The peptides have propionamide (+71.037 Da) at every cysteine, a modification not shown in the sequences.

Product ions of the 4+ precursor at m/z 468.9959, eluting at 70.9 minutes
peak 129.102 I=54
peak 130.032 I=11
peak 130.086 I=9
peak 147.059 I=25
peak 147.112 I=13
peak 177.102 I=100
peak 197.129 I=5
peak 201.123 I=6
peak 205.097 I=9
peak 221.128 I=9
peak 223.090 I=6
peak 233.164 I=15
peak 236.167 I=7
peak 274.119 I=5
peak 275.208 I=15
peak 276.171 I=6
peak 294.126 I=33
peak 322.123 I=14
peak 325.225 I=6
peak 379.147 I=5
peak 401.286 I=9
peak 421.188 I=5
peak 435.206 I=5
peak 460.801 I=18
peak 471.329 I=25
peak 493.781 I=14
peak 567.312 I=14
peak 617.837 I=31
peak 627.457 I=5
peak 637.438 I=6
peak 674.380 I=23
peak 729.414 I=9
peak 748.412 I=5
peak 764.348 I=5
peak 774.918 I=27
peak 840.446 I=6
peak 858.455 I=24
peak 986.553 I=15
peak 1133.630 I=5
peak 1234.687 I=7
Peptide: GFCFITFKEEEPVKK
Match probability: 0.99
Runners-up: -
Monoisotopic mass: 1871.9492 Da; Mass error: +2.8 ppm; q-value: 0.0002
Ions assigned:
129.10: y1-H2O
130.09: y1-NH3
147.11: y1
177.10: a2
197.13: int. PV
205.10: b2
236.17: y4++
275.21: y2
276.17: int. FK
294.13: int. FC-CO
322.12: int. FC
325.23: int. PVK
379.15: b3
435.21: int. CFI
471.33: y4
493.78: y8++
567.31: y9++
617.84: y10++
674.38: y11++
729.41: y6
840.45: y7-H2O
858.46: y7
986.55: y8
1133.63: y9

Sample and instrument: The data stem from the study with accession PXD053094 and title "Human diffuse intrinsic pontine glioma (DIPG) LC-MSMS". The sample was obtained from Homo sapiens. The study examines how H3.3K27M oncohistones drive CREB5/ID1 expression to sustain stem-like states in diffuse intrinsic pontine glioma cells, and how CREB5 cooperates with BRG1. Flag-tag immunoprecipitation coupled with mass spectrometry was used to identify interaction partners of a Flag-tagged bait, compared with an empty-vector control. Experimental condition: material: anti-Flag immunoprecipitate from whole-cell lysate; extract: Flag affinity pull-down, SDS-PAGE gel bands. Protease used: trypsin. Precursors were fragmented using HCD; instrument: Q Exactive HF.